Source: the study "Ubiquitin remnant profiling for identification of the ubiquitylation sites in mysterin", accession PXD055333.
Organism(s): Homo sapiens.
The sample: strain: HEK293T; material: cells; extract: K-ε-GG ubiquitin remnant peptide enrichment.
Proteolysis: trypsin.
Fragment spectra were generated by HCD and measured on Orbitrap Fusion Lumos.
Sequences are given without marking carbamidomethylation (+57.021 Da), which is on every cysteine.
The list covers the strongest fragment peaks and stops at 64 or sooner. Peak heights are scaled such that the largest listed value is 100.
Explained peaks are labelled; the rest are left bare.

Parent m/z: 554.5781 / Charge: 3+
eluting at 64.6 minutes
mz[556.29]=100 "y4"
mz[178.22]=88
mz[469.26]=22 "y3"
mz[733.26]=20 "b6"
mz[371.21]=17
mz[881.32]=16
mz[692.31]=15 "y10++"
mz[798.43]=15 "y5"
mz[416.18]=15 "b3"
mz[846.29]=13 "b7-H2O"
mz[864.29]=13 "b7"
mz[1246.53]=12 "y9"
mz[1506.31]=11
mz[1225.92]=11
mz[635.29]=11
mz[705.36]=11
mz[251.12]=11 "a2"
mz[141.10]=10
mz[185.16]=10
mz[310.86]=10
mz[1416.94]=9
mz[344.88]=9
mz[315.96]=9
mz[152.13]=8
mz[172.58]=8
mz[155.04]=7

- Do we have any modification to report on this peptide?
  Affirmative: a diglycine remnant of ubiquitin on K8.

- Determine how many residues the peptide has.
  A total of 12 residues.

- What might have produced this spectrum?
  MFHDDSMK[GG]SFFR
P(correct): 99%